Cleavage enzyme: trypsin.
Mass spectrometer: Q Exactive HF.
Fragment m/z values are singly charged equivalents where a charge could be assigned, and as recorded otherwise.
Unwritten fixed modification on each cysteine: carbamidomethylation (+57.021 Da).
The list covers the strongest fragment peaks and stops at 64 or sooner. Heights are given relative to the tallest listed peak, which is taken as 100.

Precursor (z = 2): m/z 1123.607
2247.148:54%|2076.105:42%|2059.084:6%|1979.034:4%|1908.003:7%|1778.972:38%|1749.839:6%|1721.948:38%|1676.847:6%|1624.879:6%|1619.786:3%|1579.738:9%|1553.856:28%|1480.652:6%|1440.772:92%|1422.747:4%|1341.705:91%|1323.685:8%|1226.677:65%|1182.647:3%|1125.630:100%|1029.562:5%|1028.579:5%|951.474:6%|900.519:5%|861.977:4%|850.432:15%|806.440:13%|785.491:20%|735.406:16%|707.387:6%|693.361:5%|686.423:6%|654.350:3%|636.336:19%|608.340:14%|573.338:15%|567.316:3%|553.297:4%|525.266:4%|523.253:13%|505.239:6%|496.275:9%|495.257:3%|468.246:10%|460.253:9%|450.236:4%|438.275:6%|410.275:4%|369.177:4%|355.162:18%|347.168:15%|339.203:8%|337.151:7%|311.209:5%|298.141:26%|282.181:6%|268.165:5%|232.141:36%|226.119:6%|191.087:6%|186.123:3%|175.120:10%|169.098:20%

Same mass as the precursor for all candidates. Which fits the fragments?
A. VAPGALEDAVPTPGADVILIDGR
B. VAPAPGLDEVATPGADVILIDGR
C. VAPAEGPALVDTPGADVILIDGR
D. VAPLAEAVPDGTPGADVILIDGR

Answer: C, VAPAEGPALVDTPGADVILIDGR. For the b and y ions, the match counts are 14 for A, 17 for B, 25 for C and 14 for D.

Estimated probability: 99%
Labelled peaks: 169.098: int(AP); 175.120: y1; 226.119: int(GPA); 232.141: y2; 268.165: b3; 282.181: int(PAL); 298.141: int(PAE); 311.209: a4; 339.203: b4; 347.168: y3; 355.162: int(PAEG); 369.177: int(APAE); 450.236: b5-H2O; 460.253: y4; 468.246: b5; 496.275: int(PALVD); 523.253: int(PAEGPA); 525.266: b6; 553.297: int(PGADVI); 573.338: y5; 686.423: y6; 693.361: b8; 785.491: y7; 806.440: b9; 900.519: y8; 1028.579: y10; 1125.630: y11; 1226.677: y12; 1323.685: y13-H2O; 1341.705: y13; 1440.772: y14; 1553.856: y15; 1721.948: y17; 1778.972: y18; 1908.003: y19; 1979.034: y20; 2059.084: y21-NH3; 2076.105: y21